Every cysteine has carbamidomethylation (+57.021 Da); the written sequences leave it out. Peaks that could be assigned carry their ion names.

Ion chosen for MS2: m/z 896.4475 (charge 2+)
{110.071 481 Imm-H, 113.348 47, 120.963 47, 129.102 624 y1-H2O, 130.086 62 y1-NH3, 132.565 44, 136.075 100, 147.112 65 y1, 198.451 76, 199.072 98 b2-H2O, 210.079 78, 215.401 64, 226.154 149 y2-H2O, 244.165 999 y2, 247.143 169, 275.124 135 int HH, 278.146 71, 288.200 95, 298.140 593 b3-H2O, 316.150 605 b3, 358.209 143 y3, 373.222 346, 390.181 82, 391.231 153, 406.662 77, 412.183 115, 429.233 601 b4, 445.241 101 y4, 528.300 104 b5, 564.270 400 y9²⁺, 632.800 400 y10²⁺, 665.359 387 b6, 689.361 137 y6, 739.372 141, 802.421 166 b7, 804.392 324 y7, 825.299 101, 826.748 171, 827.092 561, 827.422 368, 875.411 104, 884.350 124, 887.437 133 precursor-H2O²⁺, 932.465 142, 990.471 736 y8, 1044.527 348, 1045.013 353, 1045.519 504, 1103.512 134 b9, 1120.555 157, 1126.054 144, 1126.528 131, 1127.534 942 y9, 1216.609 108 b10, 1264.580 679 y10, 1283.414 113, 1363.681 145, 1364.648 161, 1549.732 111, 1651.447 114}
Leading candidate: DTVIVHHWDIMSNPK
Confidence in the match: 99%
PTMs: none | Elemental formula: C80H122N22O23S | Calculated mass: 1790.8774 Da | Precursor mass error: +1.7 ppm | Matched intensity: 63% | Bonds covered: 12 of 14 | Order not shown by the fragments: D1-V3

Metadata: Sample from Homo sapiens. Dissociation method: HCD.